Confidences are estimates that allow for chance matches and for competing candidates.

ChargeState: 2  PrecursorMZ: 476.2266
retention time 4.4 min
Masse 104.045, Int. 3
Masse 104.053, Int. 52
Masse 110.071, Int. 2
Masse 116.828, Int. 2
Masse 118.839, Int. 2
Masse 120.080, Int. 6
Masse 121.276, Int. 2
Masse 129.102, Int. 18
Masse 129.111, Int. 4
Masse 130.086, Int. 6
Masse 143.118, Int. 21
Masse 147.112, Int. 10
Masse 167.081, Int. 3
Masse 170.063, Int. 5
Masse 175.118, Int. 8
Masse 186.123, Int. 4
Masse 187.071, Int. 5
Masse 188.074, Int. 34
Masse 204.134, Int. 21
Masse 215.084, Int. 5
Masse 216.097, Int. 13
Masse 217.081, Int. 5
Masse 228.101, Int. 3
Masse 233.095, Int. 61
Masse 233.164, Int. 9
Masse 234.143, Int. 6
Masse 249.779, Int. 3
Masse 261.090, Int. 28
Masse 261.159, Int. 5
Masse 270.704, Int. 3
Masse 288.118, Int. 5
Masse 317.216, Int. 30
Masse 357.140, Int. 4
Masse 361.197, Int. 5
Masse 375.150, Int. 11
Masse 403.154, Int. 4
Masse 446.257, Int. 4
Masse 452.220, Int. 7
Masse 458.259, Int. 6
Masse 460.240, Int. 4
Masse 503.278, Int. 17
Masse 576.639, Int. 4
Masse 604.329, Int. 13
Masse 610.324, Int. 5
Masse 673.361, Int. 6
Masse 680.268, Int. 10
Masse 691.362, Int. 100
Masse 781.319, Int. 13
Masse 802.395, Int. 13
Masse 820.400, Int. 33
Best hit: MESTGELGK - 0.99
Modified residues: none
Elemental formula: C38H66N10O16S
Monoisotopic mass: 950.4379 Da
Mass error: +0.8 ppm
Explained intensity: 68%
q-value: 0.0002
Measured neutral mass: 950.439 Da
Order taken from the database: none
Fragment annotation: 104.053 [immonium M]; 129.102 [y(1)-H2O]; 130.086 [y(1)-NH3]; 147.112 [y(1)]; 186.123 [y(2)-H2O]; 187.071 [internal GE]; 204.134 [y(2)]; 217.081 [internal ES]; 233.095 [a(2)]; 261.090 [b(2)]; 288.118 [internal TGE]; 317.216 [y(3)]; 375.150 [internal ESTG]; 446.257 [y(4)]; 503.278 [y(5)]; 604.329 [y(6)]; 673.361 [y(7)-H2O]; 691.362 [y(7)]; 802.395 [y(8)-H2O]; 820.400 [y(8)]

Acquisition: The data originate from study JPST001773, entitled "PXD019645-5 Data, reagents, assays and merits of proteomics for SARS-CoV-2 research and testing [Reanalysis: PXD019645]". Cleavage enzyme: trypsin. MS used: Orbitrap Fusion Lumos.